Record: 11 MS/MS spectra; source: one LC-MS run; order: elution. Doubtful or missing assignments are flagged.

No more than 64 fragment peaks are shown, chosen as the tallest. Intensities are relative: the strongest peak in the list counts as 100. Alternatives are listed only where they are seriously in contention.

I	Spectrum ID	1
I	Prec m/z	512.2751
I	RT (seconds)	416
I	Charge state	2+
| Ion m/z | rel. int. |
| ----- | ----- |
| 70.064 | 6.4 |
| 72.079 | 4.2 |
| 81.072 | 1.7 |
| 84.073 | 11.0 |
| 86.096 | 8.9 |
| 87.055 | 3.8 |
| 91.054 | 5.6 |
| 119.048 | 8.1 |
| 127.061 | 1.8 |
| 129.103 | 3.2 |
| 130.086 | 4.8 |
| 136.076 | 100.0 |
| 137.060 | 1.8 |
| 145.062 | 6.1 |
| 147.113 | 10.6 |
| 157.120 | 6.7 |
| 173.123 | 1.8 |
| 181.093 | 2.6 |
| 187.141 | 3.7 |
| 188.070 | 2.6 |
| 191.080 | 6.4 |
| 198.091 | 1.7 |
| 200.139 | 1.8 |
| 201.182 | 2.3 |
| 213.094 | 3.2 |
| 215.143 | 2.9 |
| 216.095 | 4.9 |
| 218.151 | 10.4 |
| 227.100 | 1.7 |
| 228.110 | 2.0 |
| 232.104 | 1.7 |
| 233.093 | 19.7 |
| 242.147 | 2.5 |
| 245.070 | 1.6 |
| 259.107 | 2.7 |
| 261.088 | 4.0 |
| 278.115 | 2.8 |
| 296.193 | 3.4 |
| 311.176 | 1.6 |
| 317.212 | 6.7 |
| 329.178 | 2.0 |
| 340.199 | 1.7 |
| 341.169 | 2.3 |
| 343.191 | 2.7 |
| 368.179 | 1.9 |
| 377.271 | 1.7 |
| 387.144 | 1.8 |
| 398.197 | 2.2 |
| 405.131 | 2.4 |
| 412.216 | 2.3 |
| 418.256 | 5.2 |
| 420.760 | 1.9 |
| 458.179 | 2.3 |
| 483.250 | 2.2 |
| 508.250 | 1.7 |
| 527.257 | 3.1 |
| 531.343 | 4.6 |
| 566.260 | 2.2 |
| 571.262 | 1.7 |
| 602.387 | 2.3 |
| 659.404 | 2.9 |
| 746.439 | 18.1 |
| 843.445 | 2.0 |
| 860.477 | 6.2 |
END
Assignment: YNSGALTVAK, probability 0.99
Calculated monoisotopic mass: 1022.5397 Da
Precursor mass error: -3.9 ppm
Protein: Uncharacterized protein LOC102654965 (102654965, A0A7M7IKL3)
Protein positions: 1196-1205
Neutral mass: 1022.536 Da
What each peak is: {"Imm-Y": 136.08, "y8": 746.44, "y1": 147.11, "y2": 218.15, "Imm-L/I": 86.10, "y3": 317.21, "y9": 860.48, "int. SG": 145.06, "y4": 418.26, "int. SGA": 216.10, "y1-NH3": 130.09, "y5": 531.34, "Imm-V": 72.08, "b2-NH3": 261.09, "Imm-N": 87.06, "int. LT-CO": 187.14, "y1-H2O": 129.10, "int. LT": 215.14, "y7": 659.40, "b2": 278.12, "int. GALT": 343.19, "int. NSG": 259.11, "int. GAL": 242.15, "b4-NH3": 405.13, "y6": 602.39, "y9-NH3": 843.45, "int. SGAL": 329.18, "y2-H2O": 200.14}

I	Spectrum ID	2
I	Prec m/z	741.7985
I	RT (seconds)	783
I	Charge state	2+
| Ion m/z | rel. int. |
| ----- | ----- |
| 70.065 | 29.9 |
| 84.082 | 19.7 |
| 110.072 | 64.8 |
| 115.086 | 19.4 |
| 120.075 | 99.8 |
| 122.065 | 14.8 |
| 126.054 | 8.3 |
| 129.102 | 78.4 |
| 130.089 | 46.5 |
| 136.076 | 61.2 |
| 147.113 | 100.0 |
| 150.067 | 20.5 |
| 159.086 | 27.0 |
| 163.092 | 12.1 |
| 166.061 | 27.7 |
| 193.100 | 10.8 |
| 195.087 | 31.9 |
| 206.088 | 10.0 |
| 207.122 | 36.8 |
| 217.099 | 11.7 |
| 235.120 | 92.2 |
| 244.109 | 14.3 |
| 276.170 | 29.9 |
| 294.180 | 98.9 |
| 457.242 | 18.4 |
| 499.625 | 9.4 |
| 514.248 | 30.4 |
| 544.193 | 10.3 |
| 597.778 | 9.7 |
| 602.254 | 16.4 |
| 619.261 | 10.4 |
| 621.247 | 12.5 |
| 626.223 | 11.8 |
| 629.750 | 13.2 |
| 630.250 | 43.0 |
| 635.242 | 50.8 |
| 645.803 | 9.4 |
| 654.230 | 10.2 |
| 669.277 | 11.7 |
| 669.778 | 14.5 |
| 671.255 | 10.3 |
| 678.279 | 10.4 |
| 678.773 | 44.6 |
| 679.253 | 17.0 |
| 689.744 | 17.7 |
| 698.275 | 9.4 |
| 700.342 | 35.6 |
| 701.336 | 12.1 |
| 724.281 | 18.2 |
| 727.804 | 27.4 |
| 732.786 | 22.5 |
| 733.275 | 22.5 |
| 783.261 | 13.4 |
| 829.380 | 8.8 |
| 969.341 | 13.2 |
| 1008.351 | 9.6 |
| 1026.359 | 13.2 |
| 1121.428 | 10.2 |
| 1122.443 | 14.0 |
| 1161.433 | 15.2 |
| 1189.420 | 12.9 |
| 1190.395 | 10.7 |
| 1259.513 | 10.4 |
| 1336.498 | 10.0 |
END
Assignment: no peptide assigned
Neutral mass: 1481.582 Da

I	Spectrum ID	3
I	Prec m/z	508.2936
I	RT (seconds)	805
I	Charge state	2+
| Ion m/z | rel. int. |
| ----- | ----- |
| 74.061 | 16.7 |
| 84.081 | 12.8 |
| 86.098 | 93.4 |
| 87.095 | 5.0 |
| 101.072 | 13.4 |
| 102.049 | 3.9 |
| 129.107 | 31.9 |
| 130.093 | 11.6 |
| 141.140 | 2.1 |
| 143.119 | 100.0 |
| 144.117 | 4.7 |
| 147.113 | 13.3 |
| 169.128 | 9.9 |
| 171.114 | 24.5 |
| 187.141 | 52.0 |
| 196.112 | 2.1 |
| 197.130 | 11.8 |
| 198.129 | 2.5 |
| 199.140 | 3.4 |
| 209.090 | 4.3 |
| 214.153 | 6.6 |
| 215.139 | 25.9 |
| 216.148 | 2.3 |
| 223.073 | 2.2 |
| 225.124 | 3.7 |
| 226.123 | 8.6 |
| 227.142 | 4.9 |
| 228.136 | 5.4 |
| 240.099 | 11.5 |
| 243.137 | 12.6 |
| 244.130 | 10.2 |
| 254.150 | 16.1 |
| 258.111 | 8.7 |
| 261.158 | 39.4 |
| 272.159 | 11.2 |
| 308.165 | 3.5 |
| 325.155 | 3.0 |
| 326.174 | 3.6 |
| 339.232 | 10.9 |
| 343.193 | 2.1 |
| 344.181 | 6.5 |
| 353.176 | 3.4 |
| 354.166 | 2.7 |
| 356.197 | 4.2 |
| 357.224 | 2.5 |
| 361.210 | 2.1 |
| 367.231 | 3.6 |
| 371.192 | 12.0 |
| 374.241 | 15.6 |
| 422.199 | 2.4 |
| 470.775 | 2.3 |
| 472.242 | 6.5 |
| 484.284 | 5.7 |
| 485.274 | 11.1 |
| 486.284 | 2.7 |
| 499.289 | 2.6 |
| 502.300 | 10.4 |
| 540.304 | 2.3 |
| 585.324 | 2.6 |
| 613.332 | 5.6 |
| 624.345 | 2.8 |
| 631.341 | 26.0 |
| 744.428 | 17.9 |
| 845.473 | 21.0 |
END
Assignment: GLTLEQINK, probability 0.98
Calculated monoisotopic mass: 1014.5710 Da
Precursor mass error: +1.7 ppm
Protein: Succinate--CoA ligase [ADP-forming] subunit beta, mitochondrial (LOC551958, A0A7M7R874)
Protein positions: 195-203
Neutral mass: 1014.573 Da
What each peak is: {"a2": 143.12, "Imm-L/I": 86.10, "int. LT-CO": 187.14, "y2": 261.16, "y5": 631.34, "int. LT": 215.14, "b2": 171.11, "y7": 845.47, "y6": 744.43, "Imm-T": 74.06, "b3-H2O": 254.15, "y3": 374.24, "Imm-Q": 101.07, "y1": 147.11, "Imm-K-NH3": 84.08, "y4-NH3^2": 243.14, "int. LEQ": 371.19, "int. LT-H2O": 197.13, "int. EQ-H2O": 240.10, "b3": 272.16, "y4-NH3": 485.27, "y4": 502.30, "y2-NH3": 244.13, "int. EQ": 258.11, "int. TLE": 344.18, "int. TLEQ": 472.24, "y4-H2O": 484.28, "y5-H2O": 613.33, "int. IN": 228.14, "int. QIN": 356.20, "b4-H2O": 367.23, "int. TLE-H2O": 326.17, "y4-NH3 isotope": 486.28, "p-H2O^2": 499.29, "y8-H2O^2": 470.78}

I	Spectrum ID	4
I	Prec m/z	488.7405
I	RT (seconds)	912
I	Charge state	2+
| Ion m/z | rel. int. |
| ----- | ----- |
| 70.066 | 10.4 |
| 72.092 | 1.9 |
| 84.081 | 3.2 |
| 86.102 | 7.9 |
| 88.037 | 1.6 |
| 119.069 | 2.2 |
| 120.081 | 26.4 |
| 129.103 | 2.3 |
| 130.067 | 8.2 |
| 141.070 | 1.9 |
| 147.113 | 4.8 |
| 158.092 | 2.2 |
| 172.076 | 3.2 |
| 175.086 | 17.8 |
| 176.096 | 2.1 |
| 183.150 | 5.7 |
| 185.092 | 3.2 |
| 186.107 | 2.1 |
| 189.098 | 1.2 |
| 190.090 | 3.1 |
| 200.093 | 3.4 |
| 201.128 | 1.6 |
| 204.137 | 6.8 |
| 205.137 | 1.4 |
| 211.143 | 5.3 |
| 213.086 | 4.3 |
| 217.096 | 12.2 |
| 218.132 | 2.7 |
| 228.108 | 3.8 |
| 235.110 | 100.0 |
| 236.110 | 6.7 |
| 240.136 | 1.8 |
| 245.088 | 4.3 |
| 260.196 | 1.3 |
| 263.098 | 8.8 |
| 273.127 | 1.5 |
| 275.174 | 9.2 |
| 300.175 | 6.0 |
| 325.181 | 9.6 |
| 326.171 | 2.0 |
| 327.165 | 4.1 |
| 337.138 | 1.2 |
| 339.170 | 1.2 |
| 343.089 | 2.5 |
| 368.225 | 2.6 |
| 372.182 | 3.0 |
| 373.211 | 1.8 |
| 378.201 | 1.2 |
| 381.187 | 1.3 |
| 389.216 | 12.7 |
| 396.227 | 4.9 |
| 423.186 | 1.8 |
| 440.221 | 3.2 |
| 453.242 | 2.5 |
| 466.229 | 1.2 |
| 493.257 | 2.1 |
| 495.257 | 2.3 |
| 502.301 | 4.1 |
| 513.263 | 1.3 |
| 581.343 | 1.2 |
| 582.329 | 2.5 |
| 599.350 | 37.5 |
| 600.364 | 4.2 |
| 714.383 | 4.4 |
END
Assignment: DFDPLNAGK, probability 0.95
Calculated monoisotopic mass: 975.4662 Da
Precursor mass error: +0.3 ppm
Protein: Uncharacterized protein LOC551661 (LOC551661, A0A7M7R7T4)
Protein positions: 299-307
Neutral mass: 975.466 Da
What each peak is: {"a2": 235.11, "y6": 599.35, "Imm-F": 120.08, "y4": 389.22, "Imm-P": 70.07, "y3": 275.17, "b2": 263.10, "y2": 204.14, "a2 isotope": 236.11, "y6^2": 300.18, "int. PL-CO": 183.15, "int. PL": 211.14, "int. PLNA": 396.23, "y1": 147.11, "y7": 714.38, "b2-H2O": 245.09, "int. DP": 213.09, "y6 isotope": 600.36, "y5": 502.30, "int. DPLN": 440.22, "Imm-K-NH3": 84.08, "int. DP-CO": 185.09, "y4-NH3": 372.18, "int. PLNAG": 453.24, "y6-NH3": 582.33, "y1-H2O": 129.10, "int. DPL": 326.17, "a1": 88.04, "y2 isotope": 205.14}

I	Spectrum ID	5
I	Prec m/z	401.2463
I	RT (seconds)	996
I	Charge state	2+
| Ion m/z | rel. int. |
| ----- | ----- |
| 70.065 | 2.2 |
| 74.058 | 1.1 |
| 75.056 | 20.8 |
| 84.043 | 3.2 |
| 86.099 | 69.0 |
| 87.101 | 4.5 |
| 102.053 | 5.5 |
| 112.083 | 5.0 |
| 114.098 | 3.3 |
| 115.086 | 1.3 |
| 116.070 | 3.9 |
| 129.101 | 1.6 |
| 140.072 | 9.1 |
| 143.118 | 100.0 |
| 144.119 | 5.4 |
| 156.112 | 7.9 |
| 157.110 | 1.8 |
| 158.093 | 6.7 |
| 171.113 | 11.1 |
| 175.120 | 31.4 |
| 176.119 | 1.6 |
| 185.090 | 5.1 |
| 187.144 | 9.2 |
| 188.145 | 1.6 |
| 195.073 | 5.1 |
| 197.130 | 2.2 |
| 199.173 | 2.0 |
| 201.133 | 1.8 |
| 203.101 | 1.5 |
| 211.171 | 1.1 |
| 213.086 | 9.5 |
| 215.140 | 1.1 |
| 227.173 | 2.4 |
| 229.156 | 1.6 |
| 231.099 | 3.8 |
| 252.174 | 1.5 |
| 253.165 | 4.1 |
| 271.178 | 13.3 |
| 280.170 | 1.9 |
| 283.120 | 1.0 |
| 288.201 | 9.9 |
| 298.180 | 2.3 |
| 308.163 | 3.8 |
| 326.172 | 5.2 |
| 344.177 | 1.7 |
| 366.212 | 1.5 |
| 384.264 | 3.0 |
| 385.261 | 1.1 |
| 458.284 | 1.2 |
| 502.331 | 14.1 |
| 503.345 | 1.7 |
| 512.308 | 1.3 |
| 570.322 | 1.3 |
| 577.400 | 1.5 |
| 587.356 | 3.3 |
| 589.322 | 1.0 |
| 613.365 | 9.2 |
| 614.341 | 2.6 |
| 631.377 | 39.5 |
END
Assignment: no peptide assigned
Neutral mass: 800.478 Da

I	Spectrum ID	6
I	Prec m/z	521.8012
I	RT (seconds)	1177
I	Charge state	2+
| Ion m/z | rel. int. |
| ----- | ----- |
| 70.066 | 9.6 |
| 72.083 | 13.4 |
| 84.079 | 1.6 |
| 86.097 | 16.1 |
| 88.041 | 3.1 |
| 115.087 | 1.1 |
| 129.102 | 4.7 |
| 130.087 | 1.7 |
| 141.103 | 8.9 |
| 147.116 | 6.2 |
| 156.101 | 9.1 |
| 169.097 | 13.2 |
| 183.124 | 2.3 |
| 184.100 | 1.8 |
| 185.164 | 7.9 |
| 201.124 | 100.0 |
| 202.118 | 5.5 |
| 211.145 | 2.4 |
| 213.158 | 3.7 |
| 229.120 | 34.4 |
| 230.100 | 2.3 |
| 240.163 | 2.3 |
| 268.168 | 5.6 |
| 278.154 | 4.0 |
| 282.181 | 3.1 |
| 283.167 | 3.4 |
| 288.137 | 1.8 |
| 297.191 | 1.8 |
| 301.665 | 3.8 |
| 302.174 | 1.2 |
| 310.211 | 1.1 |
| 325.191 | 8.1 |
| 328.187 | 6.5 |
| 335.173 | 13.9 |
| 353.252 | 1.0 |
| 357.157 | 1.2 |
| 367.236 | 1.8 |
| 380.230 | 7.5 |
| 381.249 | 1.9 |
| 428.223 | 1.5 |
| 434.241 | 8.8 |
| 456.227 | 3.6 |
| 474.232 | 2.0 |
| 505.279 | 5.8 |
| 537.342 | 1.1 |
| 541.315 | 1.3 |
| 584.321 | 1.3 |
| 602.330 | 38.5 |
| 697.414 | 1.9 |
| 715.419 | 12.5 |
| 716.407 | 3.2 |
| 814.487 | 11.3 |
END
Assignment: DIVLPAVGMK, probability 0.99
Calculated monoisotopic mass: 1041.5893 Da
Precursor mass error: -1.3 ppm
Protein: Uncharacterized protein LOC107964304 (107964304, A0A7M7M462)
Protein positions: 67-76
Neutral mass: 1041.588 Da
What each peak is: {"a2": 201.12, "y6": 602.33, "b2": 229.12, "Imm-L/I": 86.10, "y3": 335.17, "Imm-V": 72.08, "int. PA": 169.10, "y7": 715.42, "y8": 814.49, "Imm-P": 70.07, "int. PA-CO": 141.10, "y4": 434.24, "int. PAVG": 325.19, "int. IV-CO": 185.16, "b3": 328.19, "y1": 147.12, "y5": 505.28, "int. PAV": 268.17, "y1-H2O": 129.10, "y2": 278.15, "y6^2": 301.67, "int. IV": 213.16, "int. PAVGM": 456.23, "a1": 88.04, "int. LPA": 282.18, "int. LP": 211.15, "int. VLPA": 381.25, "int. VGM": 288.14, "y1-NH3": 130.09, "Imm-K-NH3": 84.08, "int. VLP": 310.21}

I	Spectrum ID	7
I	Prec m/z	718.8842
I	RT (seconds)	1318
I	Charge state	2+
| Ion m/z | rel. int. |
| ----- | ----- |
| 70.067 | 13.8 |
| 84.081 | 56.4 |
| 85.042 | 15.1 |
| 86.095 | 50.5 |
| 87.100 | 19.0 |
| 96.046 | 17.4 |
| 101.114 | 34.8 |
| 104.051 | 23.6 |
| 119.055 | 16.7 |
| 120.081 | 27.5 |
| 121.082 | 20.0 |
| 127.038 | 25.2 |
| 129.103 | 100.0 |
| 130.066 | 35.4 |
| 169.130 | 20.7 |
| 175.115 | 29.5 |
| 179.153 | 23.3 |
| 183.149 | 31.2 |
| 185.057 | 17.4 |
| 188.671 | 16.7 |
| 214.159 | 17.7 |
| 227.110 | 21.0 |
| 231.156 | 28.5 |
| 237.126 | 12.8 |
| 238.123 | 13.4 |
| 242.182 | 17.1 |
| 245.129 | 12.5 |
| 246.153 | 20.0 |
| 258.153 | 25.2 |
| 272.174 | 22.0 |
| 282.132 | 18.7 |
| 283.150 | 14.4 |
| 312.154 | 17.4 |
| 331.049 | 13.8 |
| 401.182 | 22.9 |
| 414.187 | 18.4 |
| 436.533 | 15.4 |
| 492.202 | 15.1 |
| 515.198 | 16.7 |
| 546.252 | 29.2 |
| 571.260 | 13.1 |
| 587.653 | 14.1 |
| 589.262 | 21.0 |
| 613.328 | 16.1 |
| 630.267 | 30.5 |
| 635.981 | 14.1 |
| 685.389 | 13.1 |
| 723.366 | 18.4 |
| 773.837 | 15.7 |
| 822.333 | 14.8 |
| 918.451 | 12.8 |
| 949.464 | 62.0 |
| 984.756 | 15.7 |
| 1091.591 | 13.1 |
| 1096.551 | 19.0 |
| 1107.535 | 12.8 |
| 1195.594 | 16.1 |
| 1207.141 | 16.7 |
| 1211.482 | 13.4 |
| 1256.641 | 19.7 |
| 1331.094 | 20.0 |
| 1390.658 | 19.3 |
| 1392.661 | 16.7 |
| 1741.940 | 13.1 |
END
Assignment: no peptide assigned
Neutral mass: 1435.754 Da

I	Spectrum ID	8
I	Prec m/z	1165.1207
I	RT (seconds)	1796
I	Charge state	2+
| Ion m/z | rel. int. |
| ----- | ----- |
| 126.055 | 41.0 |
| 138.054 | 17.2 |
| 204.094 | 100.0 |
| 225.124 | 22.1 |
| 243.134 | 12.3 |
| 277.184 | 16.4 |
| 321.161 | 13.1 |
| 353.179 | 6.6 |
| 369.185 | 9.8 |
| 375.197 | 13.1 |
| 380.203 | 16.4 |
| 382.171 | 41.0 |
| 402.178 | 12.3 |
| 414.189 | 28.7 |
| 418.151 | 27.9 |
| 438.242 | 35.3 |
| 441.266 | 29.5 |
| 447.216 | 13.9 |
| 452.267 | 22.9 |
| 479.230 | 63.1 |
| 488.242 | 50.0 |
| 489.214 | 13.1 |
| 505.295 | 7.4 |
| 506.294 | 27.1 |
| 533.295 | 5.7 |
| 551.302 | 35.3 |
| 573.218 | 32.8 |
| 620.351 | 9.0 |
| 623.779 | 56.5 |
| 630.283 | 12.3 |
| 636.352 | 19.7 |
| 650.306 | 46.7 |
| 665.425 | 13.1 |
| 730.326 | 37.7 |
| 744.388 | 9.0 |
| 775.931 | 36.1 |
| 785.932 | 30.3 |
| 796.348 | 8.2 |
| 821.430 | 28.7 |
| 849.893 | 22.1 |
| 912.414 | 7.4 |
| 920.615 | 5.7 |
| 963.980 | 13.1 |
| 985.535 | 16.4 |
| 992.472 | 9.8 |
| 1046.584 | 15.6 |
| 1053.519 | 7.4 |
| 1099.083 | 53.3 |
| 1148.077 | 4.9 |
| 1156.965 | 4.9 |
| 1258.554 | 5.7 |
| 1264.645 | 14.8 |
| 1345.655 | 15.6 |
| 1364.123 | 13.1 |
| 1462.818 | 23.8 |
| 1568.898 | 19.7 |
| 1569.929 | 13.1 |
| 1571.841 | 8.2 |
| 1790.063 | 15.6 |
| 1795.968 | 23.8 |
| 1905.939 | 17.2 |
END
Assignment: no confident match
Neutral mass: 2328.227 Da

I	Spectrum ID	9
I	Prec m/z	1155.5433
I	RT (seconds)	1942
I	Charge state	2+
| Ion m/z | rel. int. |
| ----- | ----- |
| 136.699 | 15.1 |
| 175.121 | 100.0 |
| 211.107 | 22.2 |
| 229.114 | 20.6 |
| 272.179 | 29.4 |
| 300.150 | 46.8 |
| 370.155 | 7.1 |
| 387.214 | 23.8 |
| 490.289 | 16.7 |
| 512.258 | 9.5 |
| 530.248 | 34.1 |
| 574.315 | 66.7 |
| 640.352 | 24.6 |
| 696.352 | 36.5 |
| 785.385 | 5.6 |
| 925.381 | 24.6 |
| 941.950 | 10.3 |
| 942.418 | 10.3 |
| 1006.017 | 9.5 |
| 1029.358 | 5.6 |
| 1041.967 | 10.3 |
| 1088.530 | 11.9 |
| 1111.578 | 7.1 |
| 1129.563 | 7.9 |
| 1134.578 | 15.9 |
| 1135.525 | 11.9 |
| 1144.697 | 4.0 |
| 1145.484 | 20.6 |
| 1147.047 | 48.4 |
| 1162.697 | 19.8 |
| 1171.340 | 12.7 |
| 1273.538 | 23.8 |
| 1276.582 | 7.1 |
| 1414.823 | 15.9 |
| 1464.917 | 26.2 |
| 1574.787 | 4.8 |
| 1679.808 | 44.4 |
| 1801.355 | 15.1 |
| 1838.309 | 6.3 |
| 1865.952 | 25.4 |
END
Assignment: none found
Neutral mass: 2309.072 Da

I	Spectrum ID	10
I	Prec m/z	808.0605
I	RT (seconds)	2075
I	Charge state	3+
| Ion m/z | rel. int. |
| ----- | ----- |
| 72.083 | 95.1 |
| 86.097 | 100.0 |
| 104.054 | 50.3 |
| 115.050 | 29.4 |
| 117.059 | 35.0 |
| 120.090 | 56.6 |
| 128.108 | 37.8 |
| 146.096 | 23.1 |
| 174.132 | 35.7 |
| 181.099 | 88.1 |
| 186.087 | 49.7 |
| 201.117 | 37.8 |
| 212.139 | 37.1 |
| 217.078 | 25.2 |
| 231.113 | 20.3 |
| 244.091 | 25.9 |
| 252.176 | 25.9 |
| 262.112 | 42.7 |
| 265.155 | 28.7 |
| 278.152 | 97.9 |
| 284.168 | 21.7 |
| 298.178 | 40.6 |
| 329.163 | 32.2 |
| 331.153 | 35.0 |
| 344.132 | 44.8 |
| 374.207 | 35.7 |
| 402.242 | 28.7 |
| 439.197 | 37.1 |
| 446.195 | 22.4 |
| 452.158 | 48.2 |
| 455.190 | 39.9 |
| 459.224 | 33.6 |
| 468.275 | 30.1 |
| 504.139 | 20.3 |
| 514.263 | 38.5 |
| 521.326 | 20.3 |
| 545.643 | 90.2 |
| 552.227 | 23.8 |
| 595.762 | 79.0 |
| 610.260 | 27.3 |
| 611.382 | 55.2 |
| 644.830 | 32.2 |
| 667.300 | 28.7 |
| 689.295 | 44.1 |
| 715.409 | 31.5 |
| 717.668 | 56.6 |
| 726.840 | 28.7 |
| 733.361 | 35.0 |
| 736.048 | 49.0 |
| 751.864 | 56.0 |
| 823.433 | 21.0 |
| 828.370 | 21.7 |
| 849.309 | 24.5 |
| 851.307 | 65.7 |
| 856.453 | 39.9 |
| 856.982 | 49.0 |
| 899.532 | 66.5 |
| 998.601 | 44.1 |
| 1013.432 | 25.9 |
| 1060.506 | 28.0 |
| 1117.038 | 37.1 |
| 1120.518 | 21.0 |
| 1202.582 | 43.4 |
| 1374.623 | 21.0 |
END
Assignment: unknown
Neutral mass: 2421.160 Da

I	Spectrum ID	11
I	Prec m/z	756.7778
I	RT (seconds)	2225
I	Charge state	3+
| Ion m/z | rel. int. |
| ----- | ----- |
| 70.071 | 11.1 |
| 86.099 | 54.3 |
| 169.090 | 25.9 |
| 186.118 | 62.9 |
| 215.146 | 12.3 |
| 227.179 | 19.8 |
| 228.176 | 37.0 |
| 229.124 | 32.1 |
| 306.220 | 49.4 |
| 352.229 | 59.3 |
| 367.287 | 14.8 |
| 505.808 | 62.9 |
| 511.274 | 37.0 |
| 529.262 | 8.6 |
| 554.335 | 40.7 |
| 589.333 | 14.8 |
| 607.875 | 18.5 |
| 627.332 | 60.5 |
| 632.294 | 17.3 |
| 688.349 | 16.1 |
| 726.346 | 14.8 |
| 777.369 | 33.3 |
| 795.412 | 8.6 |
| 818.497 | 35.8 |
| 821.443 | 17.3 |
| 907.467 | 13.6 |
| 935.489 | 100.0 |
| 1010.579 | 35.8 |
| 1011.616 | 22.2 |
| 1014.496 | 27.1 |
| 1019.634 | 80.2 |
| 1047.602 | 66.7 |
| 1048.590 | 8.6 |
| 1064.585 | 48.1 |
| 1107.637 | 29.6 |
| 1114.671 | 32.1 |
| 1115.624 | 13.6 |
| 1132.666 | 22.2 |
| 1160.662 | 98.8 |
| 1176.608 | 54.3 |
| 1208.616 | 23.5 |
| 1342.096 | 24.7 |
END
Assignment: not identified
Neutral mass: 2267.312 Da

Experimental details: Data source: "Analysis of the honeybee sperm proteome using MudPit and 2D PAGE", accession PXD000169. In terms of species, the sample is from Apis mellifera. Semen from mature males pooled, sperm pelleted by repeated centrifugation in Hayes solution; trypsin digestion; MudPIT: strong cation exchange then C18 reverse-phase HPLC on Agilent QTOF; 2D PAGE spots on C18 with Agilent ion trap. The sample: material: sperm; time: adult male, 2-3 weeks after emergence; method: MudPIT, strong cation exchange then C18, Agilent QTOF. The sample was digested using trypsin.